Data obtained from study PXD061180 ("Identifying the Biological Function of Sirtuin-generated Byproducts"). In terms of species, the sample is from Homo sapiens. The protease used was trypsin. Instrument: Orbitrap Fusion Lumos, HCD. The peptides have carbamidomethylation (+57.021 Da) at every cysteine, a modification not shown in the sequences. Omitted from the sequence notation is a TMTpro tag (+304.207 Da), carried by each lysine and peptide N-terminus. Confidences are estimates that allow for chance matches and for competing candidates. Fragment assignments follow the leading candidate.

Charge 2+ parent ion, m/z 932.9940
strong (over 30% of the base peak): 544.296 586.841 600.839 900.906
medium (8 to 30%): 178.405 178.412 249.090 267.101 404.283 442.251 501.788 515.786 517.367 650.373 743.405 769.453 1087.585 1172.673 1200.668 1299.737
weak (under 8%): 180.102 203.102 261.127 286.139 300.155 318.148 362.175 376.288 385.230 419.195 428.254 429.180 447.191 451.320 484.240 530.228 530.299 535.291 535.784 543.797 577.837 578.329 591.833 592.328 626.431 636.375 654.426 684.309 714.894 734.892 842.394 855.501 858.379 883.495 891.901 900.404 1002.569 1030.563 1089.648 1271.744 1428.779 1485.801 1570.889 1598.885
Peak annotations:
| m/z | ion |
|---|---|
| 267.101 | y2 |
| 404.283 | b1 |
| 517.367 | b2 |
| 654.426 | b3 |
| 769.453 | b4 |
| 883.495 | b5 |
| 1030.563 | b6 |
| 1087.585 | b7 |
| 544.296 | b7++ |
| 1200.668 | b8 |
| 600.839 | b8++ |
| 1299.737 | b9 |
| 650.373 | b9++ |
| 1428.779 | b10 |
| 714.894 | b10++ |
| 1485.801 | b11 |
| 743.405 | b11++ |
| 1598.885 | b12 |
| 203.102 | y2-CH4SO |
| 249.090 | y2-H2O |
| 362.175 | y3-H2O |
| 419.195 | y4-H2O |
| 535.291 | b7-H2O++ |
| 535.784 | b7-NH3++ |
| 591.833 | b8-H2O++ |
| 592.328 | b8-NH3++ |
| 734.892 | b11-NH3++ |
| 376.288 | a1 |
| 626.431 | a3 |
| 855.501 | a5 |
| 1002.569 | a6 |
| 1172.673 | a8 |
| 1271.744 | a9 |
| 1570.889 | a12 |
| 261.127 | LM[+15.9949] internal |
| 286.139 | VEG internal |
| 300.155 | EGL internal |
| 318.148 | GLM[+15.9949] internal |
| 447.191 | EGLM[+15.9949] internal |
ID: VIHDNFGIVEGLM[+15.9949]T
Conf.: very strong
Lower-ranked matches: none
Modifications: oxidation on M13
Chemical formula: C77[13C]7H134N18[15N]2O25S
Species: Homo sapiens
Precursor neutral mass: 1863.973 Da
Stretches of unproven order: M13-T14